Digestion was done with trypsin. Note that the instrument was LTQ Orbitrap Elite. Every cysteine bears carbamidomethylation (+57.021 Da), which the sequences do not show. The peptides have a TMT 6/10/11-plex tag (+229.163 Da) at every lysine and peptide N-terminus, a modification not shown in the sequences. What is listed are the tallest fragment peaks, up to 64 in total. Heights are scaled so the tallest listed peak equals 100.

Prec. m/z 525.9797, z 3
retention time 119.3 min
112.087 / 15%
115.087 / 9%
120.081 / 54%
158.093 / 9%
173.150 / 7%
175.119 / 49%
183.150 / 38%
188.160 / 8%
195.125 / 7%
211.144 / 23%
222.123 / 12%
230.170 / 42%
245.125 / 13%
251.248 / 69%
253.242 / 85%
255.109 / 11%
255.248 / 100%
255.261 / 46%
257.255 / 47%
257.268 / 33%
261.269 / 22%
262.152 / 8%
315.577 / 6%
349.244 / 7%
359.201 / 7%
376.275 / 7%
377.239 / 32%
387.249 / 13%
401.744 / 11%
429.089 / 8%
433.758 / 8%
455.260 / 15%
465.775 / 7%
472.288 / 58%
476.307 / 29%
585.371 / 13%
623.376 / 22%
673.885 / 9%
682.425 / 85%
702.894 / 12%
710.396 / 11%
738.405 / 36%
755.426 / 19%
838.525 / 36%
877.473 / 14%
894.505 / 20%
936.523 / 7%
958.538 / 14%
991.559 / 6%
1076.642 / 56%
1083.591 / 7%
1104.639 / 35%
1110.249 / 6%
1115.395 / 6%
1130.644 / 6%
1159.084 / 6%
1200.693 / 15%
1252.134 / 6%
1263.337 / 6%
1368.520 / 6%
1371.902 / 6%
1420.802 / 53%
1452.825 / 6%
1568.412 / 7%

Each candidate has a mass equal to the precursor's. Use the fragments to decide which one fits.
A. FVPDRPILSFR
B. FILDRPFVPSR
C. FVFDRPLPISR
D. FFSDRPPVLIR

C fits best. Looking at matched b and y ions, we get 3 for A, 4 for B, 13 for C and 2 for D.

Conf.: confident
Peak labels: Imm-R-NH3 = 112.087 | Imm-F = 120.081 | y1-NH3+ = 158.093 | y1+ = 175.119 | intact tag = 230.170 | y2-NH3+ = 245.125 | y2+ = 262.152 | a1+ = 349.244 | b1+ = 377.239 | y4-NH3+ = 455.260 | y4+ = 472.288 | b2+ = 476.307 | y5+ = 585.371 | b3+ = 623.376 | y6+ = 682.425 | b4+ = 738.405 | y7+ = 838.525 | b5-NH3+ = 877.473 | b5+ = 894.505 | y8-NH3+ = 936.523 | b6+ = 991.559 | a7+ = 1076.642 | y9-NH3+ = 1083.591 | b7+ = 1104.639